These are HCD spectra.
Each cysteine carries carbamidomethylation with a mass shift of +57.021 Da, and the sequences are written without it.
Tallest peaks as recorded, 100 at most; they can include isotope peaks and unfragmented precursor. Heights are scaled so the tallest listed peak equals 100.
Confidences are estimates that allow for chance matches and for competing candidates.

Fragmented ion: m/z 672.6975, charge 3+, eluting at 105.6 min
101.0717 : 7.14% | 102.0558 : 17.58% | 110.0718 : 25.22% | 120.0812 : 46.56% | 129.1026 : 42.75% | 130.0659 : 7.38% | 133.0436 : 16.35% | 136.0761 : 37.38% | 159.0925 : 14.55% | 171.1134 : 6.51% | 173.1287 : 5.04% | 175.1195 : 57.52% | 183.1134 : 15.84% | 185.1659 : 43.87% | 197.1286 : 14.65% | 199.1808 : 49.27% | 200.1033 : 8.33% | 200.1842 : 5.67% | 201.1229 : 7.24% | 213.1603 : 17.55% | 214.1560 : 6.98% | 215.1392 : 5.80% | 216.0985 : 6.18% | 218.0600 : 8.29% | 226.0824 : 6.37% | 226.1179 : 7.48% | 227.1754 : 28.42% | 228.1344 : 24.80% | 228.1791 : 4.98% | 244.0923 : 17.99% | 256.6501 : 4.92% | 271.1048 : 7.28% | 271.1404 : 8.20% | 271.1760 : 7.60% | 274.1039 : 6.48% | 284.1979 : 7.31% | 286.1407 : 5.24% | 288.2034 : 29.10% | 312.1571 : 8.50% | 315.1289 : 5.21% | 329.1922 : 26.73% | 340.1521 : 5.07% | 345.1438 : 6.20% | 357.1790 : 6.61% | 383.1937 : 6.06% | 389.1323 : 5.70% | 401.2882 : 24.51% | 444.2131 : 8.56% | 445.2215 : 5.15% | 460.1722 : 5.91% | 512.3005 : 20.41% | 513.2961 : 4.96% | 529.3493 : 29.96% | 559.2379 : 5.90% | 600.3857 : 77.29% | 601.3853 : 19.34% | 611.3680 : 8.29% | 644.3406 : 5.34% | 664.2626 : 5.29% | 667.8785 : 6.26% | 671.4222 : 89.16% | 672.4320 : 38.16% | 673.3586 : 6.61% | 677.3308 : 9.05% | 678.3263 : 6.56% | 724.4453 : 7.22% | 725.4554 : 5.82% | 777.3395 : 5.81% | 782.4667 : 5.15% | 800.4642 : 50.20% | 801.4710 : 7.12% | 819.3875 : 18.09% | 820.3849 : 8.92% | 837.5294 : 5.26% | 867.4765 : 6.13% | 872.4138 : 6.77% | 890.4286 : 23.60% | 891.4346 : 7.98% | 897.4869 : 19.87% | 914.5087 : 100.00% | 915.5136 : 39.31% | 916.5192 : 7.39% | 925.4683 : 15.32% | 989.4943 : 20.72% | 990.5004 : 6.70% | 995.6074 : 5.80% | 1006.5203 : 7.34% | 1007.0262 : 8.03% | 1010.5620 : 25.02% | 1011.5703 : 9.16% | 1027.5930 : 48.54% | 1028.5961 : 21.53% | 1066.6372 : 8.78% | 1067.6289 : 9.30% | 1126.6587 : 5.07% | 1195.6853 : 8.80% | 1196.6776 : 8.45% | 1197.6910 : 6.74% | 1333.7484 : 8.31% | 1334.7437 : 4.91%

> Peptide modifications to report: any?
No.

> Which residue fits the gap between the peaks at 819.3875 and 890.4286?
The gap equals 71.0411 and corresponds to alanine (A), which has a residue mass of 71.0371.

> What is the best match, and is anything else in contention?
ILGFDTGDAVLNEAAQILR
Assignment confidence: very high, 99%

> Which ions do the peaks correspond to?
Q immonium 101.07; E immonium 102.06; F immonium 120.08; internal-LG 171.11; y1 175.12; internal-VL-CO 185.17; a2 199.18; internal-AQ 200.10; a2 13C 200.18; internal-VL 213.16; internal-NE-CO 216.10; internal-NE-H2O 226.08; b2 227.18; internal-LN 228.13; b2 13C 228.18; internal-NE 244.09; internal-AAQ 271.14; y2-NH3 271.18; internal-DTG 274.10; b3 284.20; internal-DAV 286.14; y2 288.20; internal-NEA 315.13; internal-TGDA 345.14; internal-LNE 357.18; internal-DTGD 389.13; y3 401.29; y4 529.35; y5 600.39; y5 13C 601.39; y7 800.46; y7 13C 801.47; b8 819.39; b8 13C 820.38; b9-H2O 872.41; b9 890.43; b9 13C 891.43; y8-NH3 897.49; y8 914.51; y8 13C 915.51; y8 13C2 916.52; b10 989.49; b10 13C 990.50; y9-NH3 1010.56; y9-NH3 13C 1011.57; y9 1027.59; y9 13C 1028.60; y10 1126.66

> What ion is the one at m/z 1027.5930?
m/z 1027.5930 is due to y9, that is, the last 9 residues (LNEAAQILR), charge 1+.